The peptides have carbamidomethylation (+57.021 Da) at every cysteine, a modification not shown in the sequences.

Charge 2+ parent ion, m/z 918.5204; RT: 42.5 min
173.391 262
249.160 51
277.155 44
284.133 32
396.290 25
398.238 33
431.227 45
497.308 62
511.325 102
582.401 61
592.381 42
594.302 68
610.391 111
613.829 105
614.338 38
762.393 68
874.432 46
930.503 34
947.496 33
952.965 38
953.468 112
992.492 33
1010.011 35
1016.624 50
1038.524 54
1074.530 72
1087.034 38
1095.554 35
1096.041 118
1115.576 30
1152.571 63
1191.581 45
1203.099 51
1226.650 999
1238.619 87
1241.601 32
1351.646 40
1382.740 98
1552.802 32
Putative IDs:
1. AVLGLGVPQATAIADAAAAR - uncertain, 60%
Precursor neutral mass: 1835.026 Da
Assigned peaks:
1226.65	y13
610.39	b7
613.83	y13(2+)
511.33	b6
1382.74	y15
582.40	a7
592.38	b7-H2O
930.50	y10

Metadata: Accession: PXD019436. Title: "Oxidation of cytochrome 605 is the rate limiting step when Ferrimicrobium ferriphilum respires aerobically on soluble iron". This one is from Ferrimicrobium acidiphilum DSM 19497. Experimental condition: run type: fraction series; strain: DSM 19497; material: cells; fraction: basic reverse phase fraction 02. Digest: trypsin. The instrument in this experiment was Orbitrap Fusion; ions were fragmented by HCD.